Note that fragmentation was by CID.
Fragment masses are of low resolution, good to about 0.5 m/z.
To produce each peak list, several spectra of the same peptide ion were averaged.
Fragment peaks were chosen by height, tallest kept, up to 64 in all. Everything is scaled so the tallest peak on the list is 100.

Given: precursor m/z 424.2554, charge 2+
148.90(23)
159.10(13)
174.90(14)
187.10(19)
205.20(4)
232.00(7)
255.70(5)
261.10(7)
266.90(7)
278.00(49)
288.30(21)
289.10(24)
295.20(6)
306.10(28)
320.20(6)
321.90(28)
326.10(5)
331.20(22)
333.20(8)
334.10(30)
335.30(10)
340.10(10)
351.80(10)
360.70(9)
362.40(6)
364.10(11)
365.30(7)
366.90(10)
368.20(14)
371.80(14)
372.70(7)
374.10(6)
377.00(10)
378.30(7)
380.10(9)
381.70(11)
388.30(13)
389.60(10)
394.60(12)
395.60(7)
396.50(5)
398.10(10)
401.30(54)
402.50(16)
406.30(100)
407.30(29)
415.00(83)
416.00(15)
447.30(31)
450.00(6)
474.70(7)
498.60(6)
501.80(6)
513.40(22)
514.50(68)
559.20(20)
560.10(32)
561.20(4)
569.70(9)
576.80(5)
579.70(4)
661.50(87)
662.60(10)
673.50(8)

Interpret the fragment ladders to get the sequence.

From precursor m/z 424.2554 and charge 2+, the neutral mass comes to 846.496 Da.

y series, read from the C-terminus, beginning at water plus a proton (19.018):
y2 288.30: +269.28 = a gap that could be L/I + R
y3 401.30: +113.00 = L/I
y4 514.50: +113.20 = L/I
y5 661.50: +147.00 = F
MH+ - last y ion: 186.00 = a gap that could be W, or A + D, or E + G, or S + V

b ladder (N-terminus first), start = proton (1.007):
b(n) 187.10: +186.09 = a gap that could be W, or A + D, or E + G, or S + V
b(n) 334.10: +147.00 = F
b(n) 447.30: +113.20 = L/I
b(n) 560.10: +112.80 = L/I
b(n) 673.50: +113.40 = L/I
Subtract the last b ion from the whole peptide (MH+, less water): 155.99 = R

What the steps support is [gap 186.09]FLLLR; they leave the rest open. L stands for leucine or isoleucine, which have the same mass.

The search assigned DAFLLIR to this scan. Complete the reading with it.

Gap 186.09 -> DA (186.064)
Total: 846.496 Da calculated, 846.496 Da from the precursor.

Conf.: 0.99
Fragment ions:
y5: 661.50
precursor-H2O++: 415.00
y4: 514.50
y3: 401.30
b5: 560.10
b4: 447.30
b3: 334.10
a3: 306.10
y5++: 331.20
y2: 288.30
b2: 187.10
a2: 159.10
y5 isotope: 662.60
y6++: 366.90
b6: 673.50
b5 isotope: 561.20